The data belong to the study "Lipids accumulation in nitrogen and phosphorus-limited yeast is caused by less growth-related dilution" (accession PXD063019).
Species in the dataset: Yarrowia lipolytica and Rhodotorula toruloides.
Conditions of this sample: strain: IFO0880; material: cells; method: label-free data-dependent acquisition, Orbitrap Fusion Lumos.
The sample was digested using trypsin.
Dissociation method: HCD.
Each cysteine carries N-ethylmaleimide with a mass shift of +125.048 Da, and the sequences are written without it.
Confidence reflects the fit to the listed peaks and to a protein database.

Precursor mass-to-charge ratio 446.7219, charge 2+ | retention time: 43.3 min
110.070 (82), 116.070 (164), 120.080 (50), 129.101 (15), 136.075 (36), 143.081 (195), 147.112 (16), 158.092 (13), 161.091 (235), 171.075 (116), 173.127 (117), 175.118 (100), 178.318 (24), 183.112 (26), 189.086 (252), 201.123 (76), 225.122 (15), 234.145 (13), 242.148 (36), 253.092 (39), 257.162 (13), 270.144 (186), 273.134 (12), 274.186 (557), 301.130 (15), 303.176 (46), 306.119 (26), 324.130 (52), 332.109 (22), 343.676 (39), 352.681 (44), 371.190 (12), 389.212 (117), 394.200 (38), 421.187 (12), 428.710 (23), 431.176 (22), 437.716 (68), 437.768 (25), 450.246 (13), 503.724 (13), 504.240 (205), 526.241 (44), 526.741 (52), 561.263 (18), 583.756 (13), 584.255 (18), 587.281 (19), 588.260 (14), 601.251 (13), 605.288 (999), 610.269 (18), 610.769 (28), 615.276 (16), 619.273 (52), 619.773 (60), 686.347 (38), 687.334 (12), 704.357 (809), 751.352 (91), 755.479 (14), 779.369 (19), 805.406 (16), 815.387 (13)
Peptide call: STVTDDVR
Estimated confidence: 99%
Formula: C35H61N11O16; Monoisotopic mass: 891.4298 Da; Error: -0.6 ppm; Neutral mass: 891.429 Da; Termini: one end was not made by the enzyme; Residues whose order the peaks leave open: T4-D5
Ions assigned: 175.118: y1, 274.186: y2, 389.212: y3, 605.288: y5, 704.357: y6, 352.681: y6 2+, 805.406: y7, 189.086: b2, 158.092: y1-NH3, 257.162: y2-NH3, 587.281: y5-H2O, 588.260: y5-NH3, 686.347: y6-H2O, 687.334: y6-NH3, 343.676: y6-H2O 2+, 394.200: y7-H2O 2+, 171.075: b2-H2O, 270.144: b3-H2O, 371.190: b4-H2O, 601.251: b6-H2O, 161.091: a2, 437.716: p-H2O 2+, 173.127: internal TV-CO, 183.112: internal TV-H2O, 201.123: internal TV, 332.109: internal TDD, 431.176: internal VTDD